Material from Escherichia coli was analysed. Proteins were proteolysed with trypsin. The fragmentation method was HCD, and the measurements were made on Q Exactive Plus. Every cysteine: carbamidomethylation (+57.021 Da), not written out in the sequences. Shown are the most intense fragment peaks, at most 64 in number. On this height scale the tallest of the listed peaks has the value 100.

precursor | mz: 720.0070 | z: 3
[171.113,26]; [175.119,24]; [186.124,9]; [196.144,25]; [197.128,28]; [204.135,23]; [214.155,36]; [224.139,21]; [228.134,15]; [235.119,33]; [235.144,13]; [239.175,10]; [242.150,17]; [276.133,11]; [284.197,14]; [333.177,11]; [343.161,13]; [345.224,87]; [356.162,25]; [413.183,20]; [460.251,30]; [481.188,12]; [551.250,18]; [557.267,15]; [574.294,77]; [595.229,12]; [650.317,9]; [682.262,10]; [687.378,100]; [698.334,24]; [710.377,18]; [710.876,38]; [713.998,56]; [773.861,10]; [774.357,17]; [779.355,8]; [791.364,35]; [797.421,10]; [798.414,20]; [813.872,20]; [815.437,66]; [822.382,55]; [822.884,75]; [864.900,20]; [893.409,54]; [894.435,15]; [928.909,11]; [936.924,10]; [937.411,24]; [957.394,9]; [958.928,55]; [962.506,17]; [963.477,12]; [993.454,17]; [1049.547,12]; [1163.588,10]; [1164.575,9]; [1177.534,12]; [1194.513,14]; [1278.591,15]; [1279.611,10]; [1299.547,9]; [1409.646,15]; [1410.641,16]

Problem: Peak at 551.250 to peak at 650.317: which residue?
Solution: The peaks are 99.067 apart, matching valine (V) with residue mass 99.068.

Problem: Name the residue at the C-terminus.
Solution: Lysine, K.

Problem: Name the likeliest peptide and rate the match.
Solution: QLMGFGETRDEPFVSMEGK
Match probability: 90%
Alternative assignments: nothing close

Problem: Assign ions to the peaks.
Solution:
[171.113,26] none; [175.119,24] none; [186.124,9] y2-H2O; [196.144,25] none; [197.128,28] none; [204.135,23] y2; [214.155,36] a2; [224.139,21] b2-H2O; [228.134,15] none; [235.119,33] none; [235.144,13] none; [239.175,10] none; [242.150,17] b2; [276.133,11] none; [284.197,14] none; [333.177,11] y3; [343.161,13] none; [345.224,87] none; [356.162,25] b3-NH3; [413.183,20] b4-NH3; [460.251,30] none; [481.188,12] none; [551.250,18] y5; [557.267,15] none; [574.294,77] none; [595.229,12] none; [650.317,9] y6; [682.262,10] none; [687.378,100] none; [698.334,24] y12²⁺; [710.377,18] none; [710.876,38] none; [713.998,56] precursor-H2O³⁺; [773.861,10] none; [774.357,17] none; [779.355,8] none; [791.364,35] y14²⁺; [797.421,10] none; [798.414,20] none; [813.872,20] none; [815.437,66] none; [822.382,55] none; [822.884,75] none; [864.900,20] y15²⁺; [893.409,54] y16²⁺; [894.435,15] y8; [928.909,11] none; [936.924,10] none; [937.411,24] none; [957.394,9] none; [958.928,55] y17²⁺; [962.506,17] none; [963.477,12] none; [993.454,17] none; [1049.547,12] none; [1163.588,10] none; [1164.575,9] none; [1177.534,12] none; [1194.513,14] none; [1278.591,15] none; [1279.611,10] none; [1299.547,9] none; [1409.646,15] none; [1410.641,16] none

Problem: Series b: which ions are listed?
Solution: b2.

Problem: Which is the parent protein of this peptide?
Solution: Glutamate synthase [NADPH] small chain (gltD, P09832), residues 270 to 288.

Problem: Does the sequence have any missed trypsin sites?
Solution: n = 1; after R9.

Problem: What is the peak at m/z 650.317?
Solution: The ion at m/z 650.317 is y6, corresponding to the last 6 residues (VSMEGK), charge 1+.